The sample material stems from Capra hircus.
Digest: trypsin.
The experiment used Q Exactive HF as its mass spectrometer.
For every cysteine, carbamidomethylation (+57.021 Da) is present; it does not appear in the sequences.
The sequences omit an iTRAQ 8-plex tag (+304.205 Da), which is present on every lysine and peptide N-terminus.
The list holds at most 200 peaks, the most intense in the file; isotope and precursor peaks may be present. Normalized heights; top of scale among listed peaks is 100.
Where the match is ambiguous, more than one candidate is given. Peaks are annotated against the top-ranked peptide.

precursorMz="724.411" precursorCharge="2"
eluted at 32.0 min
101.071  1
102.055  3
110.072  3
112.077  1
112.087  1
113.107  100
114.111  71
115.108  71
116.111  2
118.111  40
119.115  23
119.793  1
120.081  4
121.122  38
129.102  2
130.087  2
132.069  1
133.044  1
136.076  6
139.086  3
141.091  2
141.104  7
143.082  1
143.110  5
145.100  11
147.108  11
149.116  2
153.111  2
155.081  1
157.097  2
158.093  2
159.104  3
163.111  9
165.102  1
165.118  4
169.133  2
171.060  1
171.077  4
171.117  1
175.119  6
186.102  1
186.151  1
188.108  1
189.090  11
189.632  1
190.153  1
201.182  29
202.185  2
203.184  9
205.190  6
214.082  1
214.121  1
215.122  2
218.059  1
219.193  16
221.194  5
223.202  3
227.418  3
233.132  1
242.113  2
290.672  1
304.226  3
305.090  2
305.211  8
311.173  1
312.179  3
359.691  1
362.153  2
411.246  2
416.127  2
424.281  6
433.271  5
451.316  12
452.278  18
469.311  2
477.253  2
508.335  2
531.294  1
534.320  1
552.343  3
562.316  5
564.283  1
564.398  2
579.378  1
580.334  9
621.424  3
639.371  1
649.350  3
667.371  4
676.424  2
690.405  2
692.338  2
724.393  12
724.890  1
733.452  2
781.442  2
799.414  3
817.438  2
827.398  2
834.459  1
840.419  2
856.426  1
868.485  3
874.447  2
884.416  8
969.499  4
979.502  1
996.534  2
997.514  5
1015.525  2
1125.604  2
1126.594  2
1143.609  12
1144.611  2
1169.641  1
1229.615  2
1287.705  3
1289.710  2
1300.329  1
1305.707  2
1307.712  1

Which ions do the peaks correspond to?
immonium Q 101.071, reporter 113.107, reporter 114.111, reporter 115.108, reporter 116.111, reporter 118.111, reporter 119.115, reporter 121.122, internal SCG 305.090, whole tag 305.211, a1 424.281, y1 451.316, b1 452.278, a2 552.343, b2-H2O 562.316, y2 564.398, b2 580.334, y3 621.424, a3 639.371, b3-H2O 649.350, b3 667.371, y4 781.442, b4 827.398, a5 856.426, y5 868.485, b5 884.416, b6-H2O 979.502, y6 996.534, b6 997.514

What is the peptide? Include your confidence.
FQSCGIK
Probability correct: 0.99

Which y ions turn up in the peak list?
y1, y2, y3, y4, y5 and y6.